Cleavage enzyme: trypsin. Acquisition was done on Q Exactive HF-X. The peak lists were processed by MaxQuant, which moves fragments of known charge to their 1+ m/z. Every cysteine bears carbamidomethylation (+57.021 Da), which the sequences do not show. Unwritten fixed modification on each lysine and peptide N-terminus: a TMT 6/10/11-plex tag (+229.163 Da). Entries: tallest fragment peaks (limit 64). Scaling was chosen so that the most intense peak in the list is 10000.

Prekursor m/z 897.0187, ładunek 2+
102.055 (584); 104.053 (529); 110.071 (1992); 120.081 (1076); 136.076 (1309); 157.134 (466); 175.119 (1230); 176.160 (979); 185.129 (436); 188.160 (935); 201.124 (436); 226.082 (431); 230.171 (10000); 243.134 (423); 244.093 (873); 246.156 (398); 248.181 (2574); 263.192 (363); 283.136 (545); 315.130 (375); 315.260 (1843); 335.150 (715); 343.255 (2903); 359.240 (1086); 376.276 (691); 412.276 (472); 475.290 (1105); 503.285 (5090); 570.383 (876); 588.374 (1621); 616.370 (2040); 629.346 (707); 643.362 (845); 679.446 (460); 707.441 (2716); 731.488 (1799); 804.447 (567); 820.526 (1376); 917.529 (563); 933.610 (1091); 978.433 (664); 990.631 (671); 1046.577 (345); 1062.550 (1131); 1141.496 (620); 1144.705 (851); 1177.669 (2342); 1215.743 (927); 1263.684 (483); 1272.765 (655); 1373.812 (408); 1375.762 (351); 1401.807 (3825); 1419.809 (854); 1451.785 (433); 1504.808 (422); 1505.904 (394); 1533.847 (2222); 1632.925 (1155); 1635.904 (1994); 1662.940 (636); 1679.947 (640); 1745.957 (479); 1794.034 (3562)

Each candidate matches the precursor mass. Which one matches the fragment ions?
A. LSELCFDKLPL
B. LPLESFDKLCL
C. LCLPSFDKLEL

It is C, LCLPSFDKLEL. Matched b and y ions by option: 2 for A, 1 for B and 7 for C.

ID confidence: 99%
Peak identities: 230.171 is tag ion | 503.285 is b2 | 1401.807 is b8-H2O | 343.255 is b1 | 1177.669 is y8 | 616.370 is b3 | 315.260 is a1 | 731.488 is y4 | 588.374 is a3 | 1062.550 is b7 | 475.290 is a2 | 120.081 is immonium F | 1419.809 is b8 | 102.055 is immonium E | 804.447 is internal-PSFDK | 917.529 is internal-PSFDKL | 243.134 is y2-H2O